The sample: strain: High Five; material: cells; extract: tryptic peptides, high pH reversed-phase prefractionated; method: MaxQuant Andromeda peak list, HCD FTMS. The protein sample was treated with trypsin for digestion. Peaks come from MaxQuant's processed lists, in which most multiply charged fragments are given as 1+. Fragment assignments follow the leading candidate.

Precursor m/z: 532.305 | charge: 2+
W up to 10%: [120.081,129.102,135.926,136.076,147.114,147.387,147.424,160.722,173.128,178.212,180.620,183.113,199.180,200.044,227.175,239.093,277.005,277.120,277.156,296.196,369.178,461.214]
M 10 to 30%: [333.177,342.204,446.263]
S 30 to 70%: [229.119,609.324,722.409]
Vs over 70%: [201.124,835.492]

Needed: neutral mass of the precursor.
By the relation M = (m/z − 1.00728) × 2, M is 1062.595 Da.

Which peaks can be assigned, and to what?
a2: 201.124
y7: 835.492
y6: 722.409
y5: 609.324
b2: 229.119
y3: 333.177
y4: 446.263
b3: 342.204
imm. Y: 136.076
internal LL-CO: 199.180
y1: 147.114
internal LY: 277.156
internal LL: 227.175
y1-H2O: 129.102

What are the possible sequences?
DLLLYLGEK (prob. 0.99)

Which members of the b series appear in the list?
b2 and b3.

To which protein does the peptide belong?
Zinc finger protein 622 (LOC113492620, A0A7E5VCG3, Trichoplusia ni), residues 212 to 220.

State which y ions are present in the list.
y1, y3, y4, y5, y6 and y7.